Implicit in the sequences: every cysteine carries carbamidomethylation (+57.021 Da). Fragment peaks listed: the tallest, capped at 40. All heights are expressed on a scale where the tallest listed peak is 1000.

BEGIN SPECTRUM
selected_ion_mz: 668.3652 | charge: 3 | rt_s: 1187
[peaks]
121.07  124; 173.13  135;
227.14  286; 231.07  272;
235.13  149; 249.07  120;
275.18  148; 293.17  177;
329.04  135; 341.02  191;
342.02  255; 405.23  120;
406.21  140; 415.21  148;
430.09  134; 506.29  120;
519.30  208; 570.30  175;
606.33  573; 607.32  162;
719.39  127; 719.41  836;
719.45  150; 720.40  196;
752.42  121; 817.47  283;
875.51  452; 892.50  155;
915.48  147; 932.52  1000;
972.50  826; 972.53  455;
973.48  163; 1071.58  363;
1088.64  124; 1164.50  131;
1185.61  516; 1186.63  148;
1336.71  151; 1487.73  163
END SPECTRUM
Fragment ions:
173.13: a2
405.23: internal VPHA
406.21: y4
519.30: y5
606.33: y6
719.41: y7
752.42: b7
875.51: y9
915.48: b8
932.52: y10
972.50: b9
1071.58: b10
1185.61: b12
Possible peptides: {"TVPHAVFYGVGGVISLMAGK": 0.99}
Mods: none
Formula: C93H147N23O24S
Share of listed intensity explained: 53%
Backbone bonds with an ion: 10 of 19
Observed mass: 2002.074 Da
Order not fixed by the main ion series: T1-F7, M17-K20

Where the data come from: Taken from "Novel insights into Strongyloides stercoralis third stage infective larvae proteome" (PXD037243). The sample is from Strongyloides stercoralis. Recorded for this sample: material: infective third-stage larvae (iL3); time: 3 days agar plate culture; extract: RapiGest SF in TEAB lysate, tryptic digest. Proteolysis was carried out with trypsin. Measurements were performed with TripleTOF 5600 as the instrument.